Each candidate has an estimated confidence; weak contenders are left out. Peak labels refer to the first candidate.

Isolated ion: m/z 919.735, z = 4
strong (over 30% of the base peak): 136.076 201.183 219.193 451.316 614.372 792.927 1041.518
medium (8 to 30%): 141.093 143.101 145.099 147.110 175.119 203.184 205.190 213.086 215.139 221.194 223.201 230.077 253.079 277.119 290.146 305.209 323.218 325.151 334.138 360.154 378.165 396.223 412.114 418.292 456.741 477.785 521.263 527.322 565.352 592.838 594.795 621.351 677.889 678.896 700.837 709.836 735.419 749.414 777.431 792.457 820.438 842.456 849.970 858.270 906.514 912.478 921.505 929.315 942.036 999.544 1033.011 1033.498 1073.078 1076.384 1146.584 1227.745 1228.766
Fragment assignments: {"imm(Y)": 136.076, "int(FDA)": 334.138, "int(FET-H2O)": 360.154, "int(FET)": 378.165, "y1": 451.316, "b5^2": 456.741, "b6^2": 521.263, "b7^2": 594.795, "y8^2": 614.372, "y9^2": 678.896, "b9-H2O^2": 700.837, "b9^2": 709.836, "b4": 749.414, "y11^2": 792.457, "y12^2": 849.970, "y13^2": 906.514, "b5": 912.478, "y14^2": 942.036, "y15^2": 999.544, "b6": 1041.518, "y16^2": 1073.078, "y8": 1227.745}
Match: K[+304.2054]SDNYEFETLFDALDNIEPPTRPLDK[+304.2054]
Reliability: very strong
Mods: an iTRAQ 8-plex tag on K1 and an iTRAQ 8-plex tag on K26 | Molecular formula: C151[13C]14H255N39[15N]2O53 | Monoisotopic mass: 3674.8929 Da | Matched intensity: 43% | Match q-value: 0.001 | Protein: Elongation factor 1-alpha (EF1a, G3EQI7) | Order not shown by the fragments: K1-N4, E8-T9, N16-I17, P19-D25

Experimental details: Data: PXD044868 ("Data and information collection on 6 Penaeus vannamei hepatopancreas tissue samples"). The biological material was derived from Penaeus vannamei. Experimental condition: material: hepatopancreas; treatment: white spot syndrome virus infection; time: 12 h post infection. Proteins were subjected to digestion with trypsin. The mass spectrometer was Q Exactive HF.